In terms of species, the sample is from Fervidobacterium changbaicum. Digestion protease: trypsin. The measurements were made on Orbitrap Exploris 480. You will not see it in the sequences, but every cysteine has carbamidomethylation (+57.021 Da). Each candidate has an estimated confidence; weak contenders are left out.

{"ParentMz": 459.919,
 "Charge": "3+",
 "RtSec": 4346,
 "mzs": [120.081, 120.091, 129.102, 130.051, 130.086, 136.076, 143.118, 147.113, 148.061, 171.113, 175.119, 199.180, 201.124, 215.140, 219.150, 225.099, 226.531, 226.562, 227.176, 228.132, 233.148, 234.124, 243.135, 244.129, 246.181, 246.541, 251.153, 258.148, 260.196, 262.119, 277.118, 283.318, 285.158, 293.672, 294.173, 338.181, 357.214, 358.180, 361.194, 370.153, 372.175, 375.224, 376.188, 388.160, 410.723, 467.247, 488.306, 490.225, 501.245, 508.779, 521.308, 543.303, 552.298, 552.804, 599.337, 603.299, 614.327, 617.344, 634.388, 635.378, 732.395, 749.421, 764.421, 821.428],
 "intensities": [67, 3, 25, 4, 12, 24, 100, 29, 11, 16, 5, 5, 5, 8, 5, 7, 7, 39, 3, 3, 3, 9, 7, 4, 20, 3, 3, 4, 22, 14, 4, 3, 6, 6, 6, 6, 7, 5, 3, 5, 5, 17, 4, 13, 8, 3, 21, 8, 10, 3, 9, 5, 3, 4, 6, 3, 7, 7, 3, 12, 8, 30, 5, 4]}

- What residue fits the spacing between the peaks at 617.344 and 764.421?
  The two peaks differ by 147.077; this matches phenylalanine (F), residue mass 147.068.

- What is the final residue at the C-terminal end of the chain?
  K (lysine).

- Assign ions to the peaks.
  y1 at 147.113; y2 at 246.181; y3 at 375.224; y4 at 488.306; y5 at 617.344; y6 at 764.421; b3 at 388.160; b4 at 501.245; b5 at 614.327; y1-H2O at 129.102; y1-NH3 at 130.086; y3-H2O at 357.214; y5-H2O at 599.337; b3-H2O at 370.153; SHL internal at 338.181; ELE internal at 372.175; immonium F at 120.081; immonium Y at 136.076

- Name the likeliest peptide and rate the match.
  YSHLLFELEVK
Chance of being right: 0.99

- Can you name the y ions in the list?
  y1, y2, y3, y4, y5 and y6.

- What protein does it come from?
  TolA-binding protein (CBS1_03930, A0ABX5QRJ4), residues 44 to 54.